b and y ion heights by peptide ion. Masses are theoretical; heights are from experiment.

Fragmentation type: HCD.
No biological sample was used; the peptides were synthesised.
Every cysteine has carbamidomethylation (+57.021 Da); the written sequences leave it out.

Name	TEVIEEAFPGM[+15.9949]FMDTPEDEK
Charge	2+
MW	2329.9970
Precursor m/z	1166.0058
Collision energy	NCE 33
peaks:
147.113;13% y1
231.098;100% b2
276.155;12% y2
330.166;82% b3
443.250;15% b4
572.293;13% b5
617.278;77% y5
718.325;48% y6
833.352;19% y7
964.393;11% y8
1412.571;34% y12

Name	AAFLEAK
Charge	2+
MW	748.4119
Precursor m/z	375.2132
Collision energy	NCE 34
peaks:
143.081;27% b2
147.113;100% y1
218.150;61% y2
347.193;23% y3
403.234;7% b4
460.277;34% y4
607.345;25% y5
678.382;8% y6

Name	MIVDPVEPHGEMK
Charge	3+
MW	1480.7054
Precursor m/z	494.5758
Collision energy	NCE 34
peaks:
147.113;12% y1
245.132;31% b2
278.153;17% y2
301.142;15% y5++
344.200;2% b3
349.668;7% y6++
414.189;2% y7++
459.227;3% b4
463.724;2% y8++
464.217;22% y4
512.250;63% y9++
556.280;1% b5
569.763;6% y10++
601.276;20% y5
698.329;100% y6
827.372;40% y7
926.440;27% y8
1023.493;34% y9
1138.520;9% y10

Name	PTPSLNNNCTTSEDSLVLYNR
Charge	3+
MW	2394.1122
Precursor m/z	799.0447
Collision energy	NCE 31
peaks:
175.119;25% y1
199.108;39% b2
289.162;22% y2
296.160;1% b3
383.193;12% b4
452.225;63% y3
496.277;1% b5
565.309;100% y4
610.320;9% b6
664.378;94% y5
699.349;1% y12++
724.362;12% b7
777.462;29% y6
779.364;1% y13++
836.386;3% y14++
838.405;6% b8
864.494;30% y7
979.521;28% y8
998.436;6% b9
1099.484;8% b10
1108.563;6% y9
1149.537;2% y20++
1195.595;17% y10
1200.531;9% b11
1287.563;2% b12
1296.643;11% y11
1397.691;10% y12
1531.633;1% b14
1671.764;1% y14

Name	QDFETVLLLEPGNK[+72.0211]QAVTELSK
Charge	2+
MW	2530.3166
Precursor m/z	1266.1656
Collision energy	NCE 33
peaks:
147.113;26% y1
391.161;12% b3
577.319;17% y5
621.251;10% b5
747.425;17% y7
833.404;13% b7
928.475;10% b16++
1093.055;12% b19++
1343.717;100% y12
1472.759;24% y13
1585.843;20% y14

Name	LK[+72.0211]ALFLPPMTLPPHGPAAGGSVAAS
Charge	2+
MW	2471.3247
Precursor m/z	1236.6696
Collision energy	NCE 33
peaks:
314.207;43% b2
385.245;90% b3
498.329;31% b4
645.397;30% b5
758.481;9% b6
981.475;29% y12
1078.528;20% y13
1175.580;100% y14
1617.805;14% y18
1714.858;83% y19

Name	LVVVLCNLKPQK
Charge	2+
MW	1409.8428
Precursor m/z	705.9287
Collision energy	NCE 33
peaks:
147.113;40% y1
213.160;100% b2
275.171;5% y2
312.228;71% b3
372.224;62% y3
411.297;21% b4
444.242;5% y7++
500.319;22% y4
500.784;20% y8++
524.381;6% b5
550.318;13% y9++
599.852;21% y10++
613.403;3% y5
649.387;4% y11++
727.446;13% y6
798.454;4% b7
887.477;53% y7
911.538;4% b8
1000.561;70% y8
1099.629;50% y9
1198.698;35% y10

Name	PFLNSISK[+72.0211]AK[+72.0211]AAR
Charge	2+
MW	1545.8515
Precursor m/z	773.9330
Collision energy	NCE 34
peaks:
175.119;86% y1
245.128;100% b2
246.156;6% y2
317.193;14% y3
358.213;22% b3
472.255;8% b4
517.309;7% y4
588.346;21% y5
759.404;14% b7
788.462;29% y6
875.495;95% y7
988.579;35% y8
1075.611;58% y9
1189.654;90% y10
1302.738;59% y11
1449.806;17% y12

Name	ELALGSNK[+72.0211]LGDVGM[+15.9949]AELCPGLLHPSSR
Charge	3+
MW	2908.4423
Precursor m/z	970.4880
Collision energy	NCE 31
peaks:
175.119;14% y1
223.622;1% y4++
243.134;44% b2
262.151;4% y2
292.151;10% y5++
314.171;61% b3
348.693;1% y6++
349.183;6% y3
427.255;4% b4
433.746;1% y8++
446.236;100% y4
482.272;22% y9++
528.290;1% b10++
562.287;1% y10++
571.309;1% b6
583.295;39% y5
635.338;1% b12++
663.849;1% b13++
696.379;15% y6
718.869;1% y13++
809.463;5% y7
820.898;3% y15++
837.406;1% b16++
866.484;7% y8
870.432;1% y16++
885.468;8% b8
956.456;4% y18++
963.537;68% y9
973.964;1% b18++
998.552;3% b9
1051.001;1% b20++
1055.573;1% b10
1164.085;1% b22++
1170.600;9% b11
1242.104;4% y23++
1269.668;3% b12
1281.141;2% b24++
1326.690;1% b13
1365.694;1% y12
1473.725;1% b14
1640.788;1% y15
1673.805;1% b16

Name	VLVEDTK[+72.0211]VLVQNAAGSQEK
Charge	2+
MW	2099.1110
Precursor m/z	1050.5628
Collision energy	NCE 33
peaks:
147.113;4% y1
213.160;69% b2
276.155;5% y2
312.228;15% b3
404.214;9% y3
441.271;8% b4
491.246;15% y4
516.259;13% y10++
548.267;47% y5
556.298;8% b5
619.305;36% y6
657.345;8% b6
690.342;28% y7
804.385;43% y8
857.461;30% b7
932.443;48% y9
956.530;16% b8
1031.512;65% y10
1069.614;7% b9
1144.596;100% y11
1243.664;58% y12
1443.780;17% y13
1544.828;12% y14
1659.855;13% y15
1788.897;7% y16

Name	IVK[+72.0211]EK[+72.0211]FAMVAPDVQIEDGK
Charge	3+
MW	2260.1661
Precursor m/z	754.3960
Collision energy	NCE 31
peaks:
147.113;45% y1
204.134;12% y2
213.160;17% b2
319.161;14% y3
371.721;3% b5++
394.711;1% y7++
413.276;7% b3
445.255;24% b6++
448.204;10% y4
480.774;31% b7++
500.751;51% y9++
536.269;16% y10++
542.318;3% b4
546.294;18% b8++
561.288;19% y5
631.347;1% b10++
689.346;9% y6
742.435;20% b5
760.377;27% y14++
788.415;21% y7
889.503;8% b6
960.540;58% b7
1000.495;100% y9
1071.532;23% y10
1074.548;5% y18++
1091.581;17% b8
1190.649;2% b9
1261.686;1% b10
1301.641;3% y12